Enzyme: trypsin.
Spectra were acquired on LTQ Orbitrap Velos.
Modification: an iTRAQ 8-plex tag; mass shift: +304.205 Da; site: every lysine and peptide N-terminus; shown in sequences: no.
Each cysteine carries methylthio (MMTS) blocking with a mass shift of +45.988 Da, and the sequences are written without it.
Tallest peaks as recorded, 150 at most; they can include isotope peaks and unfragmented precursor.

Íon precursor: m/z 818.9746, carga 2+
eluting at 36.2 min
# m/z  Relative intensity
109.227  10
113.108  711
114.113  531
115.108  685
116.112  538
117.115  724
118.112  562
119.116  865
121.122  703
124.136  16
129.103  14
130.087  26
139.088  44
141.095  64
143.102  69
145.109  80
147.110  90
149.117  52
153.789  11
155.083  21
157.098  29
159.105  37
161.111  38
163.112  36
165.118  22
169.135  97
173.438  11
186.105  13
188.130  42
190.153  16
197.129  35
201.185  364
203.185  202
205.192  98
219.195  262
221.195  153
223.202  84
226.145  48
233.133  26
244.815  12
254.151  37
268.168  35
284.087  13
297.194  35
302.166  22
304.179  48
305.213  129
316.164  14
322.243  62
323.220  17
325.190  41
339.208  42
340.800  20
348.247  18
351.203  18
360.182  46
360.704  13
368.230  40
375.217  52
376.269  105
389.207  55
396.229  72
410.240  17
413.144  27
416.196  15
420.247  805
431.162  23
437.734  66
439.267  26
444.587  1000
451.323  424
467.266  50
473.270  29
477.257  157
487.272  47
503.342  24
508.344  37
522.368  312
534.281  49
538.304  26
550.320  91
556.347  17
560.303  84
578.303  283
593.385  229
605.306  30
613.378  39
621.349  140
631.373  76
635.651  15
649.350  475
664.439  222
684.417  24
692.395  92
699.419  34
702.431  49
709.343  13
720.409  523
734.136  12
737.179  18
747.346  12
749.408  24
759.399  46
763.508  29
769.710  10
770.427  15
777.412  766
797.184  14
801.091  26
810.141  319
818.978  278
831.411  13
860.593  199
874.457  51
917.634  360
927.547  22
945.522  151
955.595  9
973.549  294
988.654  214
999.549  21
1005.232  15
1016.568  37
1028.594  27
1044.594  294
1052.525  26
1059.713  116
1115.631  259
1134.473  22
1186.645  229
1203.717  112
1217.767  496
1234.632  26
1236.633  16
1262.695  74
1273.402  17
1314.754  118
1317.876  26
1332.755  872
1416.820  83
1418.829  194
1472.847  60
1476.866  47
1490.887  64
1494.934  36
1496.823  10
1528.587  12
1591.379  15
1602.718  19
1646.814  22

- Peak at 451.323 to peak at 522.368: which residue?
  The interval measures 71.045 and matches alanine (A), residue mass 71.037.

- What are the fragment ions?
  - 451.323: y1
- 522.368: y2
- 593.385: y3
- 664.439: y4
- 763.508: y5
- 860.593: y6
- 988.654: y8
- 1217.767: y11
- 420.247: b1
- 477.257: b2
- 578.303: b3
- 649.350: b4
- 720.409: b5
- 777.412: b6
- 874.457: b7
- 973.549: b8
- 1044.594: b9
- 1115.631: b10
- 1186.645: b11
- 560.303: b3-H2O
- 759.399: b6-H2O
- 550.320: a3
- 621.349: a4
- 692.395: a5
- 749.408: a6
- 1016.568: a9
- 818.978: precursor++
- 254.151: int GPV
- 268.168: int PVA
- 325.190: int AGPV
- 339.208: int PVAA
- 410.240: int PVAAA
- 305.213: tag ion
- 113.108: tag reporter
- 114.113: tag reporter
- 115.108: tag reporter
- 116.112: tag reporter
- 117.115: tag reporter
- 118.112: tag reporter
- 119.116: tag reporter
- 121.122: tag reporter

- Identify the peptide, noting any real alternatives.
  #1 N(deam)GTAAGPVAAAK	99%

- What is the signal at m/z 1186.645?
  m/z: 1186.645 | Ion: b11 | Description: the first 11 residues (NGTAAGPVAAA), charge 1+

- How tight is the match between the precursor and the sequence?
  Using the theoretical m/z of 818.9775, one obtains an error of -3.6 ppm.

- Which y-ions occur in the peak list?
  y1, y2, y3, y4, y5, y6, y8 and y11.

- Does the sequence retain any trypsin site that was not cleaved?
  None were missed.